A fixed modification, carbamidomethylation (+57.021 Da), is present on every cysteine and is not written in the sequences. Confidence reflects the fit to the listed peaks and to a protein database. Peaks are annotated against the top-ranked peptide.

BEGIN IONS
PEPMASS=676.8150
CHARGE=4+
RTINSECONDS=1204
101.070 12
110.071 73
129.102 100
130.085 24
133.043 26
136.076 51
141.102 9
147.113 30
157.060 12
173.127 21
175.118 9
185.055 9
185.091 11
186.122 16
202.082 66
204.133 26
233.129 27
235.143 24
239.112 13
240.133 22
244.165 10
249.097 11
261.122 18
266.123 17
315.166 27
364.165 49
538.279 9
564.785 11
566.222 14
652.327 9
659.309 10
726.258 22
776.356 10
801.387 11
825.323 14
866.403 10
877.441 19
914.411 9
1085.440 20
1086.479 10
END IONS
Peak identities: y1+ = 147.113 | y2+ = 204.133 | y3+ = 364.165 | y5+ = 566.222 | y6+ = 726.258 | y7+ = 825.323 | y9+ = 1085.440 | b2+ = 202.082 | b3+ = 315.166 | y1-H2O+ = 129.102 | y1-NH3+ = 130.085 | y2-H2O+ = 186.122 | b2-NH3+ = 185.055 | internal PY-CO = 233.129 | internal TH = 239.112 | internal PY = 261.122 | internal HQ = 266.123 | imm. Q = 101.070 | imm. H = 110.071 | imm. C(cam) = 133.043 | imm. Y = 136.076
Leading candidate: SNLMVHQRTHTGEKPYVCSDCGK (90%)
Mods: only the fixed ones
Molecular formula: C111H178N36O37S3
Error: -0.3 ppm
Bonds covered: 9 of 22
Observed mass: 2703.231 Da

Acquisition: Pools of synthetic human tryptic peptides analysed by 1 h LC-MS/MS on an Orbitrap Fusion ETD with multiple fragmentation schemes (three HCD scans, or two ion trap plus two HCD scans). Conditions of this sample: run type: standard. Fragmentation | HCD. These are synthetic peptides, not a digest.